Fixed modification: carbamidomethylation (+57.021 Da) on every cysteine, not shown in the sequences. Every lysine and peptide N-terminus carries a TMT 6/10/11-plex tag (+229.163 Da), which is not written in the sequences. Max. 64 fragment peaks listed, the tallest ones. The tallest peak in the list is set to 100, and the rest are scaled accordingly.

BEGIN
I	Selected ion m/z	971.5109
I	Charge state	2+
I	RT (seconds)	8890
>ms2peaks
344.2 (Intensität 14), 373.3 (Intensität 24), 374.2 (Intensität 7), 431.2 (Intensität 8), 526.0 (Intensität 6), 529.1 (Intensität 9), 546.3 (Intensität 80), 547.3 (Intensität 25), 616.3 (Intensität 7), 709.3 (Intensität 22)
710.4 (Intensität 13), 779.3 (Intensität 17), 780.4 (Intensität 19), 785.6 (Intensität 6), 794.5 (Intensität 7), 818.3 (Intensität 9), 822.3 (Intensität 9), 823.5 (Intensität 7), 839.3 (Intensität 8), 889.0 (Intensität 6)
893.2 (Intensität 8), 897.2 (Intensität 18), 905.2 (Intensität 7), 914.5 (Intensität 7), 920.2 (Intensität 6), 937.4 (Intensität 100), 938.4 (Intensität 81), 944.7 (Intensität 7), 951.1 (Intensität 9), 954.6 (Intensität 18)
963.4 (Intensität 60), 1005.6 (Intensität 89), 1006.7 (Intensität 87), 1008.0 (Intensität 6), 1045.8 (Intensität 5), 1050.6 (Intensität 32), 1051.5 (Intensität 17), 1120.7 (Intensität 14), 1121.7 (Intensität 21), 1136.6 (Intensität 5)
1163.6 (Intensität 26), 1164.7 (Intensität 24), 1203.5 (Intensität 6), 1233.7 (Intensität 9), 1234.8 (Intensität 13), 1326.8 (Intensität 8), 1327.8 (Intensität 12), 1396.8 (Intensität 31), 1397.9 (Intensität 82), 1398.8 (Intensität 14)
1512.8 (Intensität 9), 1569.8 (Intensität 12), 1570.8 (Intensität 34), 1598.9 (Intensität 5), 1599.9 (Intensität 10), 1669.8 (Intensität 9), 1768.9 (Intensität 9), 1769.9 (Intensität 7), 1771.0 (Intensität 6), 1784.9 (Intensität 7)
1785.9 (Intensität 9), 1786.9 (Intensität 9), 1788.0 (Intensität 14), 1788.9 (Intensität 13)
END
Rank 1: NSDYLDLLYQDVVR 0.99
PTMs: only the fixed ones; Chemical formula: C84[13C]4H137N20[15N]O28; Monoisotopic mass: 1941.0046 Da; Mass error: +1.3 ppm; Share of listed intensity explained: 52%; Cleavages seen: 10 of 13; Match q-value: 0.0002; Measured neutral mass: 1941.007 Da; Residues the ladder does not order: Q10-D11, V12-R14
Ion assignments: b1 = 344.2, y3 = 373.3, y3+i = 374.2, b2 = 431.2, b3 = 546.3, b3+i = 547.3, y5 = 616.3, b4 = 709.3, b4+i = 710.4, y6 = 779.3, a5 = 794.5, b5 = 822.3, b6 = 937.4, parent-NH3^2 = 963.4, y8 = 1005.6, b7 = 1050.6, b7+i = 1051.5, y9 = 1120.7, b8 = 1163.6, b8+i = 1164.7, y10 = 1233.7, b9 = 1326.8, y11 = 1396.8, b11 = 1569.8, y13 = 1598.9

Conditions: The sample under study is from Paratrimastix pyriformis. Experimental condition: material: cells; tmt channels: differential centrifugation subcellular fractions (LOPIT). The protein sample was treated with trypsin for digestion. Spectra were recorded on Orbitrap Fusion using CID fragmentation. Fragment masses are of low resolution, good to about 0.5 m/z.